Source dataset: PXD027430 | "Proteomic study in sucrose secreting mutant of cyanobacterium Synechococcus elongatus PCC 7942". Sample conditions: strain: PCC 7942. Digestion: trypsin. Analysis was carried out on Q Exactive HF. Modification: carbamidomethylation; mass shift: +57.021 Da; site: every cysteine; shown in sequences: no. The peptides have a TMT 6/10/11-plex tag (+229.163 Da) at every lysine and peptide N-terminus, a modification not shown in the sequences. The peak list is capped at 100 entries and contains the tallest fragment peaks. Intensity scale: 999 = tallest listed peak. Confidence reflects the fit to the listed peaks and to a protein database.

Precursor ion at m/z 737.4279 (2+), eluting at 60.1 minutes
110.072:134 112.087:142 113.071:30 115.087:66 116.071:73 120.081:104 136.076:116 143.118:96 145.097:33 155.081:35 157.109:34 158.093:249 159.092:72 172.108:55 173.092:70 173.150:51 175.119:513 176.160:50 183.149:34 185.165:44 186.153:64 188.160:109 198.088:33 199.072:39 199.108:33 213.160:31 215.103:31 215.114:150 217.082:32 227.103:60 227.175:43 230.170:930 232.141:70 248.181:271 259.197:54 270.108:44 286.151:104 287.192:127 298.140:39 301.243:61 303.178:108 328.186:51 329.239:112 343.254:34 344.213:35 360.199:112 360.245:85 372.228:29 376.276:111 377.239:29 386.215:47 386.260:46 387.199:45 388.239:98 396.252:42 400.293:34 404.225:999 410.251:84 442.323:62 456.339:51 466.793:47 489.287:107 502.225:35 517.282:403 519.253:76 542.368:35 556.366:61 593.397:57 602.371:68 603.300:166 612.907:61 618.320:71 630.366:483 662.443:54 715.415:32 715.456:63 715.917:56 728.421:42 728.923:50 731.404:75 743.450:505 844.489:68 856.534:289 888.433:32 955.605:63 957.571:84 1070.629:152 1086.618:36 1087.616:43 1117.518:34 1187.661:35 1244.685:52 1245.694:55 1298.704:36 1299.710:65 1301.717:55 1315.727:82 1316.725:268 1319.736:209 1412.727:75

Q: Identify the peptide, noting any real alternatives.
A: GTELLLVDTAGR
Estimated probability: 0.99
Other contenders: none in contention

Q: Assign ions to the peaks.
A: imm R-NH3 at 112.087, internal-TA-CO at 145.097, internal-TA-H2O at 155.081, y1-H2O at 157.109, y1-NH3 at 158.093, internal-TA at 173.092, y1 at 175.119, internal-LV-CO at 185.165, internal-DT-H2O at 199.072, internal-LV at 213.160, internal-VD at 215.103, y2-NH3 at 215.114, internal-DT at 217.082, internal-LL at 227.175, tag ion at 230.170, y2 at 232.141, a1 at 259.197, y3-NH3 at 286.151, b1 at 287.192, y3 at 303.178, internal-LVD at 328.186, a2 at 360.245, y4-H2O at 386.215, y4-NH3 at 387.199, b2 at 388.239, y4 at 404.225, a3 at 489.287, y5-NH3 at 502.225, b3 at 517.282, y5 at 519.253, a4 at 602.371, y6 at 618.320, b4 at 630.366, a5 at 715.456, parent-H2O^2 at 728.421, parent-H2O^2 isotope at 728.923, y7 at 731.404, b5 at 743.450, y8 at 844.489, b6 at 856.534, b7 at 955.605, y9 at 957.571, b8 at 1070.629, y10 at 1086.618, y10 isotope at 1087.616, y11 at 1187.661